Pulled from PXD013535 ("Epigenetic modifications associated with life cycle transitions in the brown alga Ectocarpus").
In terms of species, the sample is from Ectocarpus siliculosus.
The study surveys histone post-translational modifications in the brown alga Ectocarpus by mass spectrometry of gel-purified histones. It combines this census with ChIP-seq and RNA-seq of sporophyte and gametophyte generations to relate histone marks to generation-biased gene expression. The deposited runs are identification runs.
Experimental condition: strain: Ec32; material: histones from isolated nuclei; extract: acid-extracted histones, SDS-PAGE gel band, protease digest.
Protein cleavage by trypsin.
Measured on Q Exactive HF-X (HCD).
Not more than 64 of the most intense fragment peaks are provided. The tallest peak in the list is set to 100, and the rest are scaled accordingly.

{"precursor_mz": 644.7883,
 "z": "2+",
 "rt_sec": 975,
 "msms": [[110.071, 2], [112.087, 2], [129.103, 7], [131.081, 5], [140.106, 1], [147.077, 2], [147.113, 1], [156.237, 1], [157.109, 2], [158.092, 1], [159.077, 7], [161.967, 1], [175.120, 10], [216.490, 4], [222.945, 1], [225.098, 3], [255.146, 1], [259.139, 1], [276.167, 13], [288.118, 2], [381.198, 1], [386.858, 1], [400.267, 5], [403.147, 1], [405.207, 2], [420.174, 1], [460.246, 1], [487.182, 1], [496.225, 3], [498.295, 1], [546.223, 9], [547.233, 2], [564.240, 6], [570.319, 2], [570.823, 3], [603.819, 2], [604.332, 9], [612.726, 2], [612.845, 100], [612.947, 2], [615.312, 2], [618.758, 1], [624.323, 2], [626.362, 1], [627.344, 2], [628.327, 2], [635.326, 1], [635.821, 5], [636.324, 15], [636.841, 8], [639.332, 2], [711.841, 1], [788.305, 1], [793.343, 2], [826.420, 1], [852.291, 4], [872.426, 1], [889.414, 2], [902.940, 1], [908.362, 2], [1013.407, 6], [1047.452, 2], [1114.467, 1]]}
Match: SHRDQMEETR (prob. 99%)
Modifications: none
Formula: C49H81N19O20S
Monoisotopic mass: 1287.5626 Da
Precursor mass error: -0.4 ppm
Share of listed intensity explained: 18%
Backbone bonds with an ion: 6 of 9
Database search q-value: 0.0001
Protein: G-rich sequence factor 1 (Esi_0003_0002, D7FVS6)
Position in protein: 400-409
Taxon: Ectocarpus siliculosus
What each peak is:
| m/z | ion |
|---|---|
| 110.071 | imm. H |
| 112.087 | imm. R-NH3 |
| 157.109 | y1-H2O |
| 158.092 | y1-NH3 |
| 175.120 | y1 |
| 225.098 | b2 |
| 259.139 | y2-NH3 |
| 276.167 | y2 |
| 381.198 | b3 |
| 405.207 | y3 |
| 496.225 | b4 |
| 793.343 | y6 |
| 908.362 | y7 |
| 1013.407 | b8 |
| 1047.452 | y8-NH3 |
| 1114.467 | b9 |